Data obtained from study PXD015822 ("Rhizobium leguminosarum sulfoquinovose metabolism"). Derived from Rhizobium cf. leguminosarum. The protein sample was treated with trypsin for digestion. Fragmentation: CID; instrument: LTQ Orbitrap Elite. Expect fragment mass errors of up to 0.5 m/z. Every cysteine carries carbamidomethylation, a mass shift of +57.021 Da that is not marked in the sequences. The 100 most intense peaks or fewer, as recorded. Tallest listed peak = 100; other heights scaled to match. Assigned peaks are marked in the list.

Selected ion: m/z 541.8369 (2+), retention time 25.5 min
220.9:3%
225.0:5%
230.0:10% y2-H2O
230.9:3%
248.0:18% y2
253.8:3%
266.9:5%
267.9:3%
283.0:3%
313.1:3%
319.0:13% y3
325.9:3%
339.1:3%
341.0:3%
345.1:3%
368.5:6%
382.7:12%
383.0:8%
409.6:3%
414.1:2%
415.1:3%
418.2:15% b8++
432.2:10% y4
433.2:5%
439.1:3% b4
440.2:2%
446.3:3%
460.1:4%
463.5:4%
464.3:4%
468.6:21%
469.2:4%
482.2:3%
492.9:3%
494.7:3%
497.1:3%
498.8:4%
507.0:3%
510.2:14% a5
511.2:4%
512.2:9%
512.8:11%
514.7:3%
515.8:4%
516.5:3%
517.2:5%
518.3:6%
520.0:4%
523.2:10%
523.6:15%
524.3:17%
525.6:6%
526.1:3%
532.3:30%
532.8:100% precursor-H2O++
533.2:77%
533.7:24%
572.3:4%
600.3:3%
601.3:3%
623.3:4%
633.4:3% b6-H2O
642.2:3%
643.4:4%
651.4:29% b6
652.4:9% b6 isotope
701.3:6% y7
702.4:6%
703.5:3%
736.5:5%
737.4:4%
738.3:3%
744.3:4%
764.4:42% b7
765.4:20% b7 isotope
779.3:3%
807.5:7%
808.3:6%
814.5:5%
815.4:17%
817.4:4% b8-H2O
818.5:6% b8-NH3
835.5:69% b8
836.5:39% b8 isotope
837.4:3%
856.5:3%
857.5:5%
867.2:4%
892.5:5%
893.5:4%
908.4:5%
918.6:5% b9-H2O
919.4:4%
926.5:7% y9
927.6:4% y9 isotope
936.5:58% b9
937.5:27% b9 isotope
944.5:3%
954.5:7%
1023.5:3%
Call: RPQGVLLATK
Chance of being right: 0.99
Modifications: none
Calculated mass: 1081.6608 Da
Precursor mass error: -1.4 ppm
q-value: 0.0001
Measured neutral mass: 1081.659 Da